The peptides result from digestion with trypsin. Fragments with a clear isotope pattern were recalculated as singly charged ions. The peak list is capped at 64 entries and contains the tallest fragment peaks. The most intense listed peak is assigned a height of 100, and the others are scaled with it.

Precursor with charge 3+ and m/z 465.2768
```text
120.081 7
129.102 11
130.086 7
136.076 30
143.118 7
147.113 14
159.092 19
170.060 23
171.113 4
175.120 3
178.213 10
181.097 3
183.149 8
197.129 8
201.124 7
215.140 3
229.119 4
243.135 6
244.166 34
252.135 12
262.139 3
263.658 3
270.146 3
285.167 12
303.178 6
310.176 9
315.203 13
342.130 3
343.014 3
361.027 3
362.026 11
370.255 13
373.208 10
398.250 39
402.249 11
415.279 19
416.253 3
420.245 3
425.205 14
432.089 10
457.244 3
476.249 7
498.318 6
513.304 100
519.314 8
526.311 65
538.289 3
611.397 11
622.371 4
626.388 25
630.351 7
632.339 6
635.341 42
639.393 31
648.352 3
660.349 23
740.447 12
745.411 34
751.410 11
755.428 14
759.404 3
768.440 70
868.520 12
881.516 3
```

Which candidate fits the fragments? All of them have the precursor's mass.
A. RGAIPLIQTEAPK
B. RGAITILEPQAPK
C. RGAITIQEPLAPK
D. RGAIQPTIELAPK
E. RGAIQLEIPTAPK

Answer: E
The matched b and y ions number 5 for A, 5 for B, 6 for C, 8 for D and 15 for E.

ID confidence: almost certain
Ions assigned:
  147.113 y1
  244.166 y2
  315.203 y3
  416.253 y4
  513.304 y5
  626.388 y6
  755.428 y7
  868.520 y8
  285.167 b3
  398.250 b4
  526.311 b5
  263.658 b5(2+)
  639.393 b6
  768.440 b7
  881.516 b8
  129.102 y1-H2O
  130.086 y1-NH3
  622.371 b6-NH3
  751.410 b7-NH3
  370.255 a4
  498.318 a5
  611.397 a6
  215.140 internal LE-CO
  243.135 internal LE
  252.135 internal PTA-H2O
  270.146 internal PTA